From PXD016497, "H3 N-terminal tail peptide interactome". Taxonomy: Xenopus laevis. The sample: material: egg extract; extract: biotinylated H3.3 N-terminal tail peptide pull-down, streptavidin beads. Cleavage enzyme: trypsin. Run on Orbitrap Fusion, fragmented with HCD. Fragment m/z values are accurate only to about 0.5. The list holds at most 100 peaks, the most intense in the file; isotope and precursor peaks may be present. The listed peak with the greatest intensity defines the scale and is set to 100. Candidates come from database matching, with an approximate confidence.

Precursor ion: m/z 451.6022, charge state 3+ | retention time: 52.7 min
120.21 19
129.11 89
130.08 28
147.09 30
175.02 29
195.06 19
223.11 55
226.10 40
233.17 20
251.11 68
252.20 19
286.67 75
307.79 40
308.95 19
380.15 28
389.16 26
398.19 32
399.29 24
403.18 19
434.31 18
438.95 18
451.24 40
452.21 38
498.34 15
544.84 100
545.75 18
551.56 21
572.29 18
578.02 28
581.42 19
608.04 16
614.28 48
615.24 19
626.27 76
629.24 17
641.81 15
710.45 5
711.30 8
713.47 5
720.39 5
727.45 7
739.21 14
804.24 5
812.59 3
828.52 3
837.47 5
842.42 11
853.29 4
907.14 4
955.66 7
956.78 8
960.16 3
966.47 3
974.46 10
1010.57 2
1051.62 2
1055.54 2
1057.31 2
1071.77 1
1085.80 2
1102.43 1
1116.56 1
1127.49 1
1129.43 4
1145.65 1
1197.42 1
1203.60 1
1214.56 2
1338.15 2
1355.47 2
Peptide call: HLFLDLPKLEK [firm]
Mods: none; Monoisotopic mass: 1351.7864 Da; Cleavages seen: 7 of 10; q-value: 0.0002
What each peak is:
120.21 F immonium
129.11 y1-18
147.09 y1
195.06 y3^2+
223.11 a2
233.17 b2-18
251.11 b2
307.79 y5^2+
380.15 b3-18
389.16 y3
398.19 b3
403.18 b10^3+
551.56 y9^2+
614.28 y5
615.24 y5 M+1
626.27 b5
710.45 y6-17
727.45 y6
842.42 y7
955.66 y8